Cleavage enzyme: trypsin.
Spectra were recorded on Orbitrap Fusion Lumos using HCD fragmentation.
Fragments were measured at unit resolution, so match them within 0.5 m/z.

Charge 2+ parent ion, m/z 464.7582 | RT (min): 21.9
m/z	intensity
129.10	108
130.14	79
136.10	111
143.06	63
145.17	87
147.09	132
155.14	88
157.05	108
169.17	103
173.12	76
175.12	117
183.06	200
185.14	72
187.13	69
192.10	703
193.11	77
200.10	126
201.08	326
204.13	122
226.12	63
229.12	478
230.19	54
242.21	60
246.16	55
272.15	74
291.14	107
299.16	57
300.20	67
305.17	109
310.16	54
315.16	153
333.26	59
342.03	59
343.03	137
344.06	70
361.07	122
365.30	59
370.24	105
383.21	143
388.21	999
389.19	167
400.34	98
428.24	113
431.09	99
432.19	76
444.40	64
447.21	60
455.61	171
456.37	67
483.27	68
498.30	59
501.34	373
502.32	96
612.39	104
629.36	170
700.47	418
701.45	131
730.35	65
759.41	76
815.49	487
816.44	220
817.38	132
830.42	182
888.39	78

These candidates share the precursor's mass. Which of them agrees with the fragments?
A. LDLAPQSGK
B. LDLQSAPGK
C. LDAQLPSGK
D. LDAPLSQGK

(C)

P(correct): 99%
Labelled peaks: y1-18 at 129.10, y1 at 147.09, y2-17 at 187.13, a2 at 201.08, y2 at 204.13, b2 at 229.12, a3 at 272.15, y3 at 291.14, b3 at 300.20, y6^2+ at 315.16, y4-18 at 370.24, y4 at 388.21, y4 iso1 at 389.19, b4 at 428.24, precursor-18^2+ at 455.61, y5-18 at 483.27, y5 at 501.34, y5 iso1 at 502.32, y6-17 at 612.39, y6 at 629.36, y7 at 700.47, y7 iso1 at 701.45, y8 at 815.49, y8 iso1 at 816.44